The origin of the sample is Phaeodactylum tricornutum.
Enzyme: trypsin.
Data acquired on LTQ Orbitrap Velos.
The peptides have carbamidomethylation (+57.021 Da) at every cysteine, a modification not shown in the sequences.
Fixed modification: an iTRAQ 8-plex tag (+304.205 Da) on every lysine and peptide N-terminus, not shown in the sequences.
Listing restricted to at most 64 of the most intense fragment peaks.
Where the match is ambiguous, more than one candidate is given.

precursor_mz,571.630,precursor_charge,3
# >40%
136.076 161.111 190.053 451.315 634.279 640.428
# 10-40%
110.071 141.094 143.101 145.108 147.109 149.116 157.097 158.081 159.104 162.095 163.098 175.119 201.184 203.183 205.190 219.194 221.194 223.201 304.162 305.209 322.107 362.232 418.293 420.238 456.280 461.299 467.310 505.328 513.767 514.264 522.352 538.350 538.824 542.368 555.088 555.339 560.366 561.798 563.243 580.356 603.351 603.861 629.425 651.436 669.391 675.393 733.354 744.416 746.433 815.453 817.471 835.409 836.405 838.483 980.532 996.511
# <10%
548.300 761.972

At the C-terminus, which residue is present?
Arginine, i.e. R.

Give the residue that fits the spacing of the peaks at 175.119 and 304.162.
Delta = 129.043; match: glutamate (E) (residue mass 129.043).

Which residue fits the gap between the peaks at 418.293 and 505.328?
A residue mass of 87.032, that of serine (S), matches the observed gap of 87.035.

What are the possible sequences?
ISPSGAYVASGDER
Conf.: secure

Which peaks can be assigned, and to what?
175.119 y1 | 304.162 y2 | 563.243 y5 | 634.279 y6 | 733.354 y7 | 418.293 b1 | 505.328 b2 | 746.433 b5 | 817.471 b6 | 980.532 b7 | 136.076 imm Y

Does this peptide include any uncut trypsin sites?
None were missed.

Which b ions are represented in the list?
b1, b2, b5, b6 and b7.

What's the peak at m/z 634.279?
The peak at m/z 634.279 is assigned to y6, which represents the last 6 residues (ASGDER), charge 1+.